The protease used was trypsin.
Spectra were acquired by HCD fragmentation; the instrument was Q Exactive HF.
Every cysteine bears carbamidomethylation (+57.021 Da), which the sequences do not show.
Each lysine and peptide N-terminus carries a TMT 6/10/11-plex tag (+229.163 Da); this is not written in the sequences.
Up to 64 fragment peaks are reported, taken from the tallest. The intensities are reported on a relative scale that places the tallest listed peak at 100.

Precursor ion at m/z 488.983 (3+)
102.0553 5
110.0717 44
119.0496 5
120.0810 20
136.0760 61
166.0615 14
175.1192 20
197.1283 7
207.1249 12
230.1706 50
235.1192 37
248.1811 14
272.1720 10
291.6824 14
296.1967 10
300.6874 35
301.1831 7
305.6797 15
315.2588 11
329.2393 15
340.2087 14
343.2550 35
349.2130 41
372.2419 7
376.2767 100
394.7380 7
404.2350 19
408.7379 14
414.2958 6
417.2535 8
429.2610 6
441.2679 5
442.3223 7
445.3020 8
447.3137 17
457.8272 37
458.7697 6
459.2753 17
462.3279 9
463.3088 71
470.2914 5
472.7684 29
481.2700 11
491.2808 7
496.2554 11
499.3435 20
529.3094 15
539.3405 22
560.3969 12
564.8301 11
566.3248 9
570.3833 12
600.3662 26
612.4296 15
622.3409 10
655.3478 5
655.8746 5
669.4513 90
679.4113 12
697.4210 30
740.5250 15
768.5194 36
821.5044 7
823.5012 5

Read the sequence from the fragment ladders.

Precursor record: m/z 488.983 | charge 3+ | neutral mass 1463.927 Da.

Reading from the C-terminal end, the y series starts at water plus a proton (19.018):
y1 376.2767: +357.2589 = K(+229.16)
y2 463.3088: +87.0321 = S
y3 600.3662: +137.0574 = H
y4 697.4210: +97.0548 = P
What remains between the final y ion and the whole peptide (MH+)? 767.51 = a gap of unknown composition

Stepping through the b ions from the N-terminus, beginning from a proton (1.007):
b1 329.2393: +328.2320 = V with the terminal +229.16
b2 442.3223: +113.0830 = L/I
b3 499.3435: +57.0212 = G
b4 612.4296: +113.0861 = L/I
b5 669.4513: +57.0217 = G
b6 768.5194: +99.0681 = V

With a calculated mass of 1463.923 Da, VIGLGVPHSK is the matched peptide. Caveat: nothing in these steps tells L from I.

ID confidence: almost certain
Marked peaks: 376.2767: y1 | 463.3088: y2 | 600.3662: y3 | 300.6874: y3²⁺ | 697.4210: y4 | 349.2130: y4²⁺ | 329.2393: b1 | 442.3223: b2 | 499.3435: b3 | 612.4296: b4 | 669.4513: b5 | 768.5194: b6 | 445.3020: y2-H2O | 291.6824: y3-H2O²⁺ | 679.4113: y4-H2O | 340.2087: y4-H2O²⁺ | 740.5250: a6 | 197.1283: int(VP) | 207.1249: int(PH-CO) | 235.1192: int(PH) | 110.0717: H immonium | 230.1706: intact tag